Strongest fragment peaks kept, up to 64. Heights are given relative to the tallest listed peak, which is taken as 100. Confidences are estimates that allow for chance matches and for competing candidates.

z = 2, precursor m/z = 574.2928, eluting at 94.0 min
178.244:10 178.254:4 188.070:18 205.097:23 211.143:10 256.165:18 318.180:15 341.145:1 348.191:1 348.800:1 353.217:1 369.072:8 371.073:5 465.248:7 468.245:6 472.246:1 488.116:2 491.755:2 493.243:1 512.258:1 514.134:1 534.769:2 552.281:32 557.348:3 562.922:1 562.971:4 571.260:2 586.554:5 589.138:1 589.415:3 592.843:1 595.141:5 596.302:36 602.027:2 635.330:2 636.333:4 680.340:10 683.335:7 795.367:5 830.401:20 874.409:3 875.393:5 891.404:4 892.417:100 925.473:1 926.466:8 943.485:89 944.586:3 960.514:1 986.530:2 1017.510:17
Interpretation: AALPDQSFLW
How sure: 99%
PTMs: none; Monoisotopic mass: 1146.5710 Da; Mass error: +0.1 ppm; Share of listed intensity explained: 78%; Bonds covered: 7 of 9; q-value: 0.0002; Organism: Homo sapiens; Precursor neutral mass: 1146.571 Da; Order not fixed by the main ion series: A1-L3
Assigned peaks: y1 at 205.097; internal-LP at 211.143; b3 at 256.165; y2 at 318.180; internal-PDQ at 341.145; internal-SFL at 348.191; b4 at 353.217; y3 at 465.248; b5 at 468.245; y4 at 552.281; b6 at 596.302; y5 at 680.340; b7 at 683.335; y6 at 795.367; b8 at 830.401; y7-18 at 874.409; y7-17 at 875.393; y7 at 892.417; b9-18 at 925.473; b9-17 at 926.466; b9 at 943.485

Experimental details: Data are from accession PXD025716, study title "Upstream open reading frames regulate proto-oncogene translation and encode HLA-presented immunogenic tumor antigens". Taxon: Homo sapiens. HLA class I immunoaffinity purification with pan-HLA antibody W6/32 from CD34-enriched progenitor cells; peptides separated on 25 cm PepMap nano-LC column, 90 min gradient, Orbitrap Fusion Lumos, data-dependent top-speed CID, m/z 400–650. Experimental condition: material: CD34-enriched hematopoietic progenitor cells from mobilized blood; clinical group: benign (no hematological malignancy); extract: HLA class I peptides (W6/32 immunoaffinity); method: nano-LC-MS/MS, Orbitrap Fusion Lumos, CID, positive. Keep in mind that nobody digested this sample with a protease before measuring it. MS2 fragmentation method: CID.